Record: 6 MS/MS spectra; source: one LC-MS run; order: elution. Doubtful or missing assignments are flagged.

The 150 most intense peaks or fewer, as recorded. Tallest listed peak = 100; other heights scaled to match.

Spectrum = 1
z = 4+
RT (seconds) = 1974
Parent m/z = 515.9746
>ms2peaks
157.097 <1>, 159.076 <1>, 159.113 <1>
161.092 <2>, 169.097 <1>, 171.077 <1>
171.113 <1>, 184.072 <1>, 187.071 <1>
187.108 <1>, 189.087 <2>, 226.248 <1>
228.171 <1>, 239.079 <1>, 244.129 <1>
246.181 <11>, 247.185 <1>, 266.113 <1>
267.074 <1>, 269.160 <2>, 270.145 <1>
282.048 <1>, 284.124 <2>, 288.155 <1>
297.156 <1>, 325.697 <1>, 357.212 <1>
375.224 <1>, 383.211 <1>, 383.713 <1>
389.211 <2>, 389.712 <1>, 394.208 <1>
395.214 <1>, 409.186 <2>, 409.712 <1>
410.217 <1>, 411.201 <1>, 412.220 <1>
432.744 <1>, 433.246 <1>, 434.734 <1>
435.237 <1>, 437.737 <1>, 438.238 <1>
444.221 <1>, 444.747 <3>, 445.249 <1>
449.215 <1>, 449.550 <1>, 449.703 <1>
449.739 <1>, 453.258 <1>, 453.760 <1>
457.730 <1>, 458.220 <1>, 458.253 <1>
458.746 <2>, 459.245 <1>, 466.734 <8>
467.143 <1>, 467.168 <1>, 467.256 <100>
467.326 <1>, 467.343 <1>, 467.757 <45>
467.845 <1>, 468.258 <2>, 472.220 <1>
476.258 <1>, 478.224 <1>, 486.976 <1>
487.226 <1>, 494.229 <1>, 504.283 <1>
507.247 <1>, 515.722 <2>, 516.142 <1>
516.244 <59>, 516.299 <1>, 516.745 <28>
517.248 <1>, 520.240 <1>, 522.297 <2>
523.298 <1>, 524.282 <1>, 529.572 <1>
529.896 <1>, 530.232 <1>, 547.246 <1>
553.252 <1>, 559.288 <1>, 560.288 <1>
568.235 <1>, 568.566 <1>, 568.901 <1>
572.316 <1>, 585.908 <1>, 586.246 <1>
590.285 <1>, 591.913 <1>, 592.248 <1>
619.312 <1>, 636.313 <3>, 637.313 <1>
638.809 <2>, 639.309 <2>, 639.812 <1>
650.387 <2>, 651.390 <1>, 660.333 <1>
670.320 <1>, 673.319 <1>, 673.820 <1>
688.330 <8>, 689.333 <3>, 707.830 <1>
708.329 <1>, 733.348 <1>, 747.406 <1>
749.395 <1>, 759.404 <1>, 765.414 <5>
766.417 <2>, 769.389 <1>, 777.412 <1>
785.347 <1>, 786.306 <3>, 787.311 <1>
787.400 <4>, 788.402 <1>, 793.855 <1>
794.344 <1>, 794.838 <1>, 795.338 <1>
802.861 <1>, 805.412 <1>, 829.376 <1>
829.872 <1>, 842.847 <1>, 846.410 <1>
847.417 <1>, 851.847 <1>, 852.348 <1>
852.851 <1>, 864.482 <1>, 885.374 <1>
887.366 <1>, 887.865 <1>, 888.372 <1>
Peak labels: 494.229 y4; 590.285 y10++; 638.809 y11++ +P; 794.344 y14++ +GSS[Phospho]; 529.896 y14+++; 851.847 y15++ +D; 568.235 y15+++; 887.366 y16++ +A; 591.913 y16+++; 189.087 b2 +TS; 288.155 b3 +V; 673.319 y12-H3PO4++; 802.861 y15-H3PO4++; 842.847 y15-H2O++; 171.077 b2-H2O; 270.145 b3-H2O; 553.252 b12-H3PO4++; 161.092 a2; 530.232 y14+++ iso1; 568.566 y15+++ iso1; 568.901 y15+++ iso2; 592.248 y16+++ iso1; 639.309 y11++ iso1; 639.812 y11++ iso2; 673.820 y12-H3PO4++ iso1; 852.348 y15++ iso1; 852.851 y15++ iso2; 887.865 y16++ iso1; 888.372 y16++ iso2
Proposed peptide: TSVADGSS[Phospho]PPHSHNIEMSK
Certainty: 45%
Not ruled out: TSVADGS[Phospho]SPPHSHNIEMSK (prob. 10%)
Localization is not certain.
Observed mass: 2059.869 Da

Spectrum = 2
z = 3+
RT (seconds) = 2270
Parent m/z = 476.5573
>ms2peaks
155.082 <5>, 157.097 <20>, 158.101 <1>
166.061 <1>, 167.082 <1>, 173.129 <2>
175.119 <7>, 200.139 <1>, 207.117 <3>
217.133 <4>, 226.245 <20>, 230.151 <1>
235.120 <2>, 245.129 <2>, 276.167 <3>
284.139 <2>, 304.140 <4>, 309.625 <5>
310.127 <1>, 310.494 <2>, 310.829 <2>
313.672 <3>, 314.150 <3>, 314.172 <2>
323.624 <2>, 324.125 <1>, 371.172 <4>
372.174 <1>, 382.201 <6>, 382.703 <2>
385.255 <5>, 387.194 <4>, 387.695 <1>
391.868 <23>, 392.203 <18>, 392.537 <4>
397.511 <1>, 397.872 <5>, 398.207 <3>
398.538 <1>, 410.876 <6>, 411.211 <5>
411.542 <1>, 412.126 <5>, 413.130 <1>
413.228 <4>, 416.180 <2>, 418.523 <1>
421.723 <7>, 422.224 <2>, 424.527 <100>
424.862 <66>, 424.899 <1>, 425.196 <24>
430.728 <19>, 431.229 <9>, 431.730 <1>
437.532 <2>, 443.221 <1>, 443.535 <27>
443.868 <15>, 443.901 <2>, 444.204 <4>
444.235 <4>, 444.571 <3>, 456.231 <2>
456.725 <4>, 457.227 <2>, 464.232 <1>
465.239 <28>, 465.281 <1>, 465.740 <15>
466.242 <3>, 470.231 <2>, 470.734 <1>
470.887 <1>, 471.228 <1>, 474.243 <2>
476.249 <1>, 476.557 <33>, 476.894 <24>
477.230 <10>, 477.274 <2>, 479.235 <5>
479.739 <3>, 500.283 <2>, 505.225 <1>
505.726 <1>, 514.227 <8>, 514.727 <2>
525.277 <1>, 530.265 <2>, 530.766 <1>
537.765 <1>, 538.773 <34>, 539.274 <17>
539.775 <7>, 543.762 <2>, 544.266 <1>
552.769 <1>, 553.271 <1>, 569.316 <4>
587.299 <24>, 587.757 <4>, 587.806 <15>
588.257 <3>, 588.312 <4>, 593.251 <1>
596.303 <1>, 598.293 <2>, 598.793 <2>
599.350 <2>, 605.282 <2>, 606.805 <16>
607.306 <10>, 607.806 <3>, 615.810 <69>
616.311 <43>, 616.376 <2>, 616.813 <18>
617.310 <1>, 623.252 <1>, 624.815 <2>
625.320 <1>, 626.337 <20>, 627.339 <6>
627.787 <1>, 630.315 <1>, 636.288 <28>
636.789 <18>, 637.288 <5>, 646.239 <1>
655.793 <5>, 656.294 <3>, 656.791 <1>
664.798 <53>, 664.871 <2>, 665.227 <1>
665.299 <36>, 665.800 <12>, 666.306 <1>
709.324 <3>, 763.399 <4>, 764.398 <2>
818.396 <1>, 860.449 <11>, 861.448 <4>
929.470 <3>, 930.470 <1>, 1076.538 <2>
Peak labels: 175.119 y1 +R; 276.167 y2 +T; 413.228 y3 +H; 207.117 y3++; 569.316 y5 +GV; 626.337 y6 +G; 313.672 y6++; 763.399 y7 +H; 382.201 y7++; 860.449 y8 +P; 430.728 y8++; 514.227 y9++ +S[Phospho]; 587.757 y10++ +F; 636.288 y11++ +P; 424.527 y11+++; 664.798 y12++ +G; 443.535 y12+++; 157.097 b2 +VG; 421.723 y8-H2O++; 929.470 y9-H3PO4; 465.239 y9-H3PO4++; 505.225 y9-H2O++; 1076.538 y10-H3PO4; 538.773 y10-H3PO4++; 587.299 y11-H3PO4++; 615.810 y12-H3PO4++; 655.793 y12-H2O++; 818.396 b9-H3PO4; 443.901 p-H3PO4+++; 470.887 p-NH3+++; 476.557 p+++; 155.082 int GP; 217.133 int PF-CO; 235.120 int PH; 245.129 int PF; 412.126 int PFS[Phospho]; 646.239 int PFS[Phospho]PH; 158.101 b2 iso1; 314.172 y6++ iso1; 382.703 y7++ iso1; 413.130 int PFS[Phospho] iso1; 422.224 y8-H2O++ iso1; 424.862 y11+++ iso1; 425.196 y11+++ iso2; 431.229 y8++ iso1; 431.730 y8++ iso2; 443.868 y12+++ iso1; 444.204 y12+++ iso2; 465.740 y9-H3PO4++ iso1; 466.242 y9-H3PO4++ iso2; 476.894 p+++ iso1; 477.230 p+++ iso2; 505.726 y9-H2O++ iso1; 514.727 y9++ iso1; 539.274 y10-H3PO4++ iso1; 539.775 y10-H3PO4++ iso2; 587.806 y11-H3PO4++ iso1; 588.257 y10++ iso1; 588.312 y11-H3PO4++ iso2; 616.311 y12-H3PO4++ iso1; 616.813 y12-H3PO4++ iso2; 617.310 y12-H3PO4++ iso3; 627.339 y6 iso1; 636.789 y11++ iso1; 637.288 y11++ iso2; 656.294 y12-H2O++ iso1; 656.791 y12-H2O++ iso2; 665.299 y12++ iso1; 665.800 y12++ iso2; 666.306 y12++ iso3; 764.398 y7 iso1; 861.448 y8 iso1; 930.470 y9-H3PO4 iso1
Proposed peptide: VGPFS[Phospho]PHGGVHTR
Certainty: 99%
Elemental formula: C60H91N20O19P; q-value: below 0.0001; Observed mass: 1426.650 Da

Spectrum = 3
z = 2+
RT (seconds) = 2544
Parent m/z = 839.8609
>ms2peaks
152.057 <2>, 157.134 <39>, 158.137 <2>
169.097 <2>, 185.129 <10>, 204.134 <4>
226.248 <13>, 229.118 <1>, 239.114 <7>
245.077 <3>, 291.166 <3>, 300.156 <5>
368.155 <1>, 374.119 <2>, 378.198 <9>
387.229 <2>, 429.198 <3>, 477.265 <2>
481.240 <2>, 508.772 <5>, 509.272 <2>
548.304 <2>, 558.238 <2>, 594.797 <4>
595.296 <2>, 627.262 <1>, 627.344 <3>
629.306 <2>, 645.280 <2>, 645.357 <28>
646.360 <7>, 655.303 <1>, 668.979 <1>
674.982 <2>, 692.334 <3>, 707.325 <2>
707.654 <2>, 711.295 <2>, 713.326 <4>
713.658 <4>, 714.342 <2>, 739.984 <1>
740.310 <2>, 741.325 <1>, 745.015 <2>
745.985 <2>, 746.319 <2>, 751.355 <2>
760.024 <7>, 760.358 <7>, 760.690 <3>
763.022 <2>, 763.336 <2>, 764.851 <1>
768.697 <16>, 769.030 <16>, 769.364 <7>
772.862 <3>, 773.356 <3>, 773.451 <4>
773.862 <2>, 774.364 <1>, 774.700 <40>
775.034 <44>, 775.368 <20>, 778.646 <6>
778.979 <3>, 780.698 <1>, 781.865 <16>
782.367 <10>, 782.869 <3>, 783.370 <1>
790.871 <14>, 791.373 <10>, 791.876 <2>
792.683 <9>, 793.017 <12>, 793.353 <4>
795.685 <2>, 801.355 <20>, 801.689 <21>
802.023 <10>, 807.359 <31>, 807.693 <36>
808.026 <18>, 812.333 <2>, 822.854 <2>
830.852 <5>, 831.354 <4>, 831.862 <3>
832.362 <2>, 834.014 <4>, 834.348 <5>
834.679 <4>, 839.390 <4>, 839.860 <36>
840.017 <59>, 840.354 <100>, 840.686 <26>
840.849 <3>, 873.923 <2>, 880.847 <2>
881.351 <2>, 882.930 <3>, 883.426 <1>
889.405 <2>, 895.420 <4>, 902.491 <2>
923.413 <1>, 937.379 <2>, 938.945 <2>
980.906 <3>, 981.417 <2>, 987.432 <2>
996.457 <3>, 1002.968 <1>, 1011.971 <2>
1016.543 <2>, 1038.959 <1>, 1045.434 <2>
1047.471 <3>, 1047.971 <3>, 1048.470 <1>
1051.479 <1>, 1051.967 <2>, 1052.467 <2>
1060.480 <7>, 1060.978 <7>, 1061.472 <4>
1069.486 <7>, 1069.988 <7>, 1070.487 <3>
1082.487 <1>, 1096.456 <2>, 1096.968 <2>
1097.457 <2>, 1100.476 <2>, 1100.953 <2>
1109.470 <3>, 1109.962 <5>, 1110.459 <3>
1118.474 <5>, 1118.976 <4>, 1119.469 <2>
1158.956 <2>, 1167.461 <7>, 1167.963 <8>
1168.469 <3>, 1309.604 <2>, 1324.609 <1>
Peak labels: 239.114 b2 +HT; 368.155 b3 +E; 481.240 b4 +L; 889.405 b8; 692.334 y6-H3PO4; 790.871 p-H3PO4++; 830.852 p-H2O++; 839.860 p++; 791.373 p-H3PO4++ iso1; 791.876 p-H3PO4++ iso2; 831.354 p-H2O++ iso1; 831.862 p-H2O++ iso2; 832.362 p-H2O++ iso3
Proposed peptide: HTELTSGYS[Phospho]SFNQK
Certainty: 30%
Not ruled out: HTELTSGYSS[Phospho]FNQK (prob. 15%); HTELT[Phospho]SGYSSFNQK (prob. 10%)
Localization is not certain.
Observed mass: 1677.707 Da

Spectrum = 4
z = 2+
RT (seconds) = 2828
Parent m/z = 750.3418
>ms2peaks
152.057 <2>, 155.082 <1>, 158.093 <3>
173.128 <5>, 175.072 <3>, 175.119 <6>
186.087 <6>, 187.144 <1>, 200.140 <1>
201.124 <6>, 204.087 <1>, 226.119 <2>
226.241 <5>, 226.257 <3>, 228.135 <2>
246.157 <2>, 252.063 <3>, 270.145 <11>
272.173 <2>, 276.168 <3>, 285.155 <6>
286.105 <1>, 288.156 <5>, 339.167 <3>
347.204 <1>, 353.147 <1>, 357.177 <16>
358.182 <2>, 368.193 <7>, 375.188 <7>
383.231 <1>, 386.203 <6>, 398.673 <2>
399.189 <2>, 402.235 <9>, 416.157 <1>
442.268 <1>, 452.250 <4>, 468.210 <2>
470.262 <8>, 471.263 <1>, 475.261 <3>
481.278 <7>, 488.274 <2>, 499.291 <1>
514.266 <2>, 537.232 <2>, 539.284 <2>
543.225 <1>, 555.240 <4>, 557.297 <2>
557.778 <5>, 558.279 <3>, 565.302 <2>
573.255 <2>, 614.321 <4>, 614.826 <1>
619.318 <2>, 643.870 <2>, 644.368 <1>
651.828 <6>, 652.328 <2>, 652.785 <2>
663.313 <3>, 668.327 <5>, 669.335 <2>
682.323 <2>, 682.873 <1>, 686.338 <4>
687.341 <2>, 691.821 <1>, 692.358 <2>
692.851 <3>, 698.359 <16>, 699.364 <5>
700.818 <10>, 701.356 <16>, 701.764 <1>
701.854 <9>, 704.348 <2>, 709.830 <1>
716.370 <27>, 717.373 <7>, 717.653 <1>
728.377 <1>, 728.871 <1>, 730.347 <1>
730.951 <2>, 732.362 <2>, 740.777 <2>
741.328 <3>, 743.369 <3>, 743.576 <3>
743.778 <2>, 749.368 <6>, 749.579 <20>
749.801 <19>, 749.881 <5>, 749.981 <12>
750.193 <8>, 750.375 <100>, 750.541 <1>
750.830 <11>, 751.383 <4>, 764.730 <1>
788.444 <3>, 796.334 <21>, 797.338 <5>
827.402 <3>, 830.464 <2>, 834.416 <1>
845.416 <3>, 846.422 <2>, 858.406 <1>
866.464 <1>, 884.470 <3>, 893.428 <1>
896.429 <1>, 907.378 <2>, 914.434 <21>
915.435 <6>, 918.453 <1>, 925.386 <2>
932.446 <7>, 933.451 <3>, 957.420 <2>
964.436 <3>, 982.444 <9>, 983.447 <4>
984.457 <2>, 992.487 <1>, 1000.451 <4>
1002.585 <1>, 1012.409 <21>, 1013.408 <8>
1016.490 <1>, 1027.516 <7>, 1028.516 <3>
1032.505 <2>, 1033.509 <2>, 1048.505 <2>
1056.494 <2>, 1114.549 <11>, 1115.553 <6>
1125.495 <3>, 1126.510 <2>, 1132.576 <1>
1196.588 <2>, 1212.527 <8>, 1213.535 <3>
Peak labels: 175.119 y1 +R; 246.157 y2 +A; 347.204 y3 +T; 475.261 y4 +Q; 796.334 y7 +PGS[Phospho]; 398.673 y7++; 925.386 y8 +E; 1012.409 y9 +S; 1125.495 y10 +I; 1212.527 y11 +S; 663.313 y12++ +I; 175.072 b2 +SS; 288.156 b3 +I; 375.188 b4 +S; 488.274 b5 +I; 704.348 b7 +SE; 158.093 y1-NH3; 698.359 y7-H3PO4; 827.402 y8-H3PO4; 907.378 y8-H2O; 914.434 y9-H3PO4; 1027.516 y10-H3PO4; 514.266 y10-H3PO4++; 1114.549 y11-H3PO4; 557.778 y11-H3PO4++; 614.321 y12-H3PO4++; 270.145 b3-H2O; 357.177 b4-H2O; 470.262 b5-H2O; 557.297 b6-H2O; 686.338 b7-H2O; 701.356 p-H3PO4++; 741.328 p-H2O++; 155.082 int PG; 173.128 int SI-CO; 201.124 int SI; 358.182 b4-H2O iso1; 471.263 b5-H2O iso1; 558.279 y11-H3PO4++ iso1; 614.826 y12-H3PO4++ iso1; 687.341 b7-H2O iso1; 699.364 y7-H3PO4 iso1; 701.854 p-H3PO4++ iso1; 797.338 y7 iso1; 915.435 y9-H3PO4 iso1; 1013.408 y9 iso1; 1028.516 y10-H3PO4 iso1; 1115.553 y11-H3PO4 iso1; 1213.535 y11 iso1
Proposed peptide: SSISISEPGS[Phospho]QTAR
Certainty: 95%
Elemental formula: C57H99N18O27P; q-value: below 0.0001; Observed mass: 1498.669 Da

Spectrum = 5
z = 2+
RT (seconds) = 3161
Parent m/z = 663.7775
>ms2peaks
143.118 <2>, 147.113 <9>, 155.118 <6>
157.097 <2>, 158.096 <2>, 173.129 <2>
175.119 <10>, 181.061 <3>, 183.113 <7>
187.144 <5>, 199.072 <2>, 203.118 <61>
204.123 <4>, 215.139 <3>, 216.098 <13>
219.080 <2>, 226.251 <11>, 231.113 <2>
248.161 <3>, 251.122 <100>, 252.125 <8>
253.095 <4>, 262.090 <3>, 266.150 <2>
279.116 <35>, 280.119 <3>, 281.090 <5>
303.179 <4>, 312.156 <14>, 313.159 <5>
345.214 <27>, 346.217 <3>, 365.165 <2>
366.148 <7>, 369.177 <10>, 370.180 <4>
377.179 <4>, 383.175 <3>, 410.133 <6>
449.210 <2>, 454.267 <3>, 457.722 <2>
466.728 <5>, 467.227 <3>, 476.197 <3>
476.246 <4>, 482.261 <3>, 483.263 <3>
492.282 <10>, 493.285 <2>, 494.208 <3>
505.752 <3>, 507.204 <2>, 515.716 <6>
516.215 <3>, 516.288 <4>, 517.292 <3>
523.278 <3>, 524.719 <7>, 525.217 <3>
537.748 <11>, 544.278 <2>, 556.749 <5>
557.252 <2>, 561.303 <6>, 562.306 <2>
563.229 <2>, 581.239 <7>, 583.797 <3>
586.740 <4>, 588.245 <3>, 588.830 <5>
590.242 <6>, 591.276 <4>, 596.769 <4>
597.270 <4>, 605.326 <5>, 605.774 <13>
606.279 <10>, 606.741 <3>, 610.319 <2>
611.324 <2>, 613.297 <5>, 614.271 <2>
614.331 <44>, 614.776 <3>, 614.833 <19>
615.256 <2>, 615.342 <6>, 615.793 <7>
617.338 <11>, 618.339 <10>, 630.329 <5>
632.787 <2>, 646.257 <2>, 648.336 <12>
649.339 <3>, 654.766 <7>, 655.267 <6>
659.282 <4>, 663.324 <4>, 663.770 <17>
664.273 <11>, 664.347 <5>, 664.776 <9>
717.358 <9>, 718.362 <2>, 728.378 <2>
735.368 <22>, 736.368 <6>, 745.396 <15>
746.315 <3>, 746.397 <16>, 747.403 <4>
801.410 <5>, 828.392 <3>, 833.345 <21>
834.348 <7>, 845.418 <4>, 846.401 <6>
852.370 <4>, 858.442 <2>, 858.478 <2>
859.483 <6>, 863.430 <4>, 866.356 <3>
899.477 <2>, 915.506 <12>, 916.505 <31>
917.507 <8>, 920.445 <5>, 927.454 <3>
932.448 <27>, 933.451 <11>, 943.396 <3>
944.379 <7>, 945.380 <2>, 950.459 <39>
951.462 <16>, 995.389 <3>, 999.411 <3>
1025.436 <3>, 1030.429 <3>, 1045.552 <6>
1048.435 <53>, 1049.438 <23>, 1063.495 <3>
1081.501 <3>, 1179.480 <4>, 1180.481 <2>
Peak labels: 147.113 y1 +K; 248.161 y2 +T; 345.214 y3 +P; 492.282 y4 +F; 659.282 y5 +S[Phospho]; 746.315 y6 +S; 833.345 y7 +S; 1048.435 y9 +SQ; 524.719 y9++; 1179.480 y10 +M; 590.242 y10++; 279.116 b2 +FM; 366.148 b3 +S; 494.208 b4 +Q; 581.239 b5 +S; 561.303 y5-H3PO4; 648.336 y6-H3PO4; 735.368 y7-H3PO4; 863.430 y8-H3PO4; 943.396 y8-H2O; 944.379 y8-NH3; 950.459 y9-H3PO4; 1030.429 y9-H2O; 515.716 y9-H2O++; 1081.501 y10-H3PO4; 476.197 b4-H2O; 563.229 b5-H2O; 251.122 a2; 654.766 p-H2O++; 216.098 int SQ; 219.080 int MS; 252.125 a2 iso1; 280.119 b2 iso1; 346.217 y3 iso1; 493.285 y4 iso1; 516.215 y9-H2O++ iso1; 525.217 y9++ iso1; 562.306 y5-H3PO4 iso1; 649.339 y6-H3PO4 iso1; 655.267 p-H2O++ iso1; 736.368 y7-H3PO4 iso1; 834.348 y7 iso1; 945.380 y8-NH3 iso1; 951.462 y9-H3PO4 iso1; 1049.438 y9 iso1; 1180.481 y10 iso1
Proposed peptide: FMSQSSS[Phospho]FPTK
Certainty: 95%
Elemental formula: C55H84N13O21PS; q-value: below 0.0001; Observed mass: 1325.540 Da

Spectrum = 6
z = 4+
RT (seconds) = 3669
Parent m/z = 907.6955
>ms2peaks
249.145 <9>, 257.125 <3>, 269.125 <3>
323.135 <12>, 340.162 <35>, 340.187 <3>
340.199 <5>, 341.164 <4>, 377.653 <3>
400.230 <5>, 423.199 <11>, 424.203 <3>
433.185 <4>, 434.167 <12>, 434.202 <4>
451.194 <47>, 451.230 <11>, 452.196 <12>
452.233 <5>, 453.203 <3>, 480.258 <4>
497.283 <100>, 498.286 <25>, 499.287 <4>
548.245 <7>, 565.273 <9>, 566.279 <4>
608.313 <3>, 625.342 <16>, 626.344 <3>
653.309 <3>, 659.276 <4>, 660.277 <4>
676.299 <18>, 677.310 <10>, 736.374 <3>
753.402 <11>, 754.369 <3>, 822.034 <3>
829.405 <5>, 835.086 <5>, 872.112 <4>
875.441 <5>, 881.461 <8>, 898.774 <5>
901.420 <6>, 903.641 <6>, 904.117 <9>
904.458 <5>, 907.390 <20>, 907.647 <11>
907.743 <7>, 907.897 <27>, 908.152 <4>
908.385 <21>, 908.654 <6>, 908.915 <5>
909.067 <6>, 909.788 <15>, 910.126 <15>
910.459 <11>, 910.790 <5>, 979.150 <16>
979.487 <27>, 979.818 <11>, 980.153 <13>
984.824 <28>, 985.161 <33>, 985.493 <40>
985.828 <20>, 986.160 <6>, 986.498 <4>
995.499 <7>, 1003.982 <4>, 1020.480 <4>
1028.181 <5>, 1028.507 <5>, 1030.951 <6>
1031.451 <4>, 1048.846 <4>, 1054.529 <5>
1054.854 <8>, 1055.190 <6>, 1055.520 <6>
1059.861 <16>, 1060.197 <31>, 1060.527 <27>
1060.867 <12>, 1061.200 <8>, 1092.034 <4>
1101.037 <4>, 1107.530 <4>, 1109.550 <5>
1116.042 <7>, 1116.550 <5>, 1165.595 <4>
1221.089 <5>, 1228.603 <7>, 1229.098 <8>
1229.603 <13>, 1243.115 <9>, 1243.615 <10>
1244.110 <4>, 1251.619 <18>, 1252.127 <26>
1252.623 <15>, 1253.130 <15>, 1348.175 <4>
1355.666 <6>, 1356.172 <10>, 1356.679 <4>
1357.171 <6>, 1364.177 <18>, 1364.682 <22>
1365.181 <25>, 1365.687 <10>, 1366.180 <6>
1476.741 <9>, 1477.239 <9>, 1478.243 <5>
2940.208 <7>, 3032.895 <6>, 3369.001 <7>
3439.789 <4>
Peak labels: 400.230 y3 +PQR; 497.283 y4 +P; 249.145 y4++; 625.342 y5 +Q; 753.402 y6 +Q; 881.461 y7 +Q; 995.499 y8 +N; 1109.550 y9 +N; 1251.619 y21++; 1364.177 y23++ +PQ; 909.788 y23+++; 1476.741 y25++ +PQ; 984.824 y25+++; 1059.861 y27+++ +PQ; 323.135 b3 +[Gln->pyro-Glu]-QPN; 451.194 b4 +Q; 548.245 b5 +P; 676.299 b6 +Q; 901.420 b8 +PQ; 480.258 y4-NH3; 608.313 y5-NH3; 736.374 y6-NH3; 1243.115 y21-NH3++; 1355.666 y23-NH3++; 433.185 b4-H2O; 434.167 b4-NH3; 659.276 b6-NH3; 423.199 a4; 257.125 int QQ; 340.162 int PNQ; 451.230 int QPQP; 565.273 int PNQPQ; 341.164 int PNQ iso1; 424.203 a4 iso1; 452.196 b4 iso1; 452.233 int QPQP iso1; 453.203 b4 iso2; 498.286 y4 iso1; 499.287 y4 iso2; 566.279 int PNQPQ iso1; 626.344 y5 iso1; 910.126 y23+++ iso1; 910.459 y23+++ iso2; 910.790 y23+++ iso3; 985.161 y25+++ iso1; 985.493 y25+++ iso2; 985.828 y25+++ iso3; 1060.197 y27+++ iso1; 1060.527 y27+++ iso2; 1060.867 y27+++ iso3; 1243.615 y21-NH3++ iso1; 1244.110 y21-NH3++ iso2; 1252.127 y21++ iso1; 1252.623 y21++ iso2; 1253.130 y21++ iso3; 1356.172 y23-NH3++ iso1; 1356.679 y23-NH3++ iso2; 1357.171 y23-NH3++ iso3; 1364.682 y23++ iso1; 1365.181 y23++ iso2; 1365.687 y23++ iso3; 1477.239 y25++ iso1
Proposed peptide: [Gln->pyro-Glu]-QPNQPQPQPQPQQVRPSMQLNNNNQQQPPQR
Certainty: 90%
Elemental formula: C151H239N53O50S; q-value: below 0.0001; Observed mass: 3626.753 Da

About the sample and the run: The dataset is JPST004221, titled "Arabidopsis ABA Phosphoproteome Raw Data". organism=Arabidopsis thaliana. Recorded for this sample: strain: Col-0; genotype: wild type; material: shoot; treatment: abscisic acid (ABA); dose: 50 µM; time: 90 min; extract: phosphopeptide enrichment (HAMMOC). Protein cleavage by trypsin. For these measurements the instrument was Q Exactive and fragmentation was done by HCD.